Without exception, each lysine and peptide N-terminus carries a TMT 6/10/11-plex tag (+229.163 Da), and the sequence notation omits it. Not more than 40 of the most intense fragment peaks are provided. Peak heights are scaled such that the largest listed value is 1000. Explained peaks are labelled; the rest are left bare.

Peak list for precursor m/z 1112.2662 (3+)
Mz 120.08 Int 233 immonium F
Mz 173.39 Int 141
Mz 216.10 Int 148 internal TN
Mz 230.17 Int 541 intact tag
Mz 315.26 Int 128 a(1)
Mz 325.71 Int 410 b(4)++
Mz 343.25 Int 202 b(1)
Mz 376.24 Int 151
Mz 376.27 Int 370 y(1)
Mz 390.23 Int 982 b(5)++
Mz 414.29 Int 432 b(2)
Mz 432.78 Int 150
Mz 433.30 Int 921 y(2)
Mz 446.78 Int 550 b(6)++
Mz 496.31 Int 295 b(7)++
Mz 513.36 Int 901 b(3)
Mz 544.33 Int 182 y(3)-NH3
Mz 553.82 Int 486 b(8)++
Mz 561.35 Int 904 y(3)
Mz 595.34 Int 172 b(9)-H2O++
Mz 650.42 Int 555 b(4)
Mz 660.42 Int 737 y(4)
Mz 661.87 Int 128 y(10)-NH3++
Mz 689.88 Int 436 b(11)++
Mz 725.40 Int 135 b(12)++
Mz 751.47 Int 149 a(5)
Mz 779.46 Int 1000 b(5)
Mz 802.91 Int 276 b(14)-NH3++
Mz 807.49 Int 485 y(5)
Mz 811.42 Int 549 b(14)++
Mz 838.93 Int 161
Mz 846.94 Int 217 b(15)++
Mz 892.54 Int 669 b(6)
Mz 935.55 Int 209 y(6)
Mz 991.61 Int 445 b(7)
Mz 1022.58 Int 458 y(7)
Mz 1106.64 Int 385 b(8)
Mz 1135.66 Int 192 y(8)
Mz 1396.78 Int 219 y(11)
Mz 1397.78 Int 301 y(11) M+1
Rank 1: LAVHEIVDTNGAGDAFVGGFLSQFVQGK (confidence 99%)
Modifications: only the fixed ones
Calculated monoisotopic mass: 3333.7763 Da
Mass error: +0.1 ppm
Protein match: Adenosine kinase (Adk2, Q86NZ5)
Location: 289-316
Observed mass: 3333.777 Da
Order taken from the database: T9-G11, G13-D14, F16-V17, G18-F20

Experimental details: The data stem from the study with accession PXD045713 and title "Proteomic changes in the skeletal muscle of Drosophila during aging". Species sampled: Drosophila melanogaster. The study asks how the skeletal muscle proteome of Drosophila changes with age, as part of work on the ubiquitin-conjugating enzyme UBE2D/eff in proteostasis. Thoraces from young (1-week) and old (8-week) male w1118 flies (5 biological replicates each) were TMT-labelled, pooled and fractionated, so every run holds all samples. Sample conditions: run type: fraction series; strain: w1118; material: thorax (skeletal muscle), male; mixed conditions: age 1 week and 8 weeks; fraction: 8. The enzyme used for digestion was trypsin. Run on Orbitrap Fusion, fragmented with HCD.